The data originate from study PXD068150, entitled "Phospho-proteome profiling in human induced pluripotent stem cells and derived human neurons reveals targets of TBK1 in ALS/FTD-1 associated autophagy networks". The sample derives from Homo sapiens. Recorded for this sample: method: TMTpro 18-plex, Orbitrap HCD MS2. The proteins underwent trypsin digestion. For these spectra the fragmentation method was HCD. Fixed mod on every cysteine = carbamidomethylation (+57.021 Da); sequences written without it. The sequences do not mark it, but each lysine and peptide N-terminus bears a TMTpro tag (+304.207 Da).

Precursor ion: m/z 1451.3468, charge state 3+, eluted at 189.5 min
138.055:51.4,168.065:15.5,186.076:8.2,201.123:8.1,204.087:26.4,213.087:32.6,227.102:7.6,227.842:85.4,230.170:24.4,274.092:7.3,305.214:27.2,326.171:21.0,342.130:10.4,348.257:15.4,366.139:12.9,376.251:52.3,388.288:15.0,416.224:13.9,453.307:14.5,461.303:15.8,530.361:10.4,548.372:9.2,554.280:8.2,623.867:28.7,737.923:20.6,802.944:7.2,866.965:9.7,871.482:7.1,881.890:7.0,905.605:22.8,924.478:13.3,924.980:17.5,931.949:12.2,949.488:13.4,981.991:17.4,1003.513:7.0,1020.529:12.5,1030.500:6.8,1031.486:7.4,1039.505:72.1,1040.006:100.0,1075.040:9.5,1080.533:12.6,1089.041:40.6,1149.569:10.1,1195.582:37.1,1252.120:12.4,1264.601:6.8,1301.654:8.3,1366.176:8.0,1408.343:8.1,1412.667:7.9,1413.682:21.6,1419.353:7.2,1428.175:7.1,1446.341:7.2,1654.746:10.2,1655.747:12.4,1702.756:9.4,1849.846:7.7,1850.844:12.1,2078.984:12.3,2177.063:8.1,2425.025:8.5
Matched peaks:
- b1 +A, 376.251
- b3 +PK, 905.605
- b3^2+, 453.307
- b6^2+ +PED, 623.867
- b8^2+ +ID, 737.923
- b10^2+ +EE, 866.965
- b11^2+ +D, 924.478
- b12^2+ +D, 981.991
- b13^2+ +D, 1039.505
- b14 +V, 2177.063
- b14^2+, 1089.041
- b13-H2O^2+, 1030.500
- b14-NH3^2+, 1080.533
- b20-H2O^2+, 1413.682
- a1, 348.257
- internal PDL, 326.171
- internal PED, 342.130
- internal PDLVE, 554.280
- internal PKPED, 871.482
- whole tag, 305.214
- b11^2+ 13C, 924.980
- b13^2+ 13C, 1040.006
Possible identities:
- APKPEDIDEEDDDVPDLVENFDEAS(ph)KNEAN	0.90
Formula: C164[13C]21H287N38[15N]6O73P
Intensity explained: 47%
Backbone bonds with an ion: 9 of 29
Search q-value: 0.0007
From protein: Transcription factor BTF3 homolog 4 (BTF3L4, Q96K17)
Location: 129-158
Species: Homo sapiens
Observed mass: 4351.019 Da
Residues the ladder does not order: P2-K3, P4-D6, I7-D8, P15-N30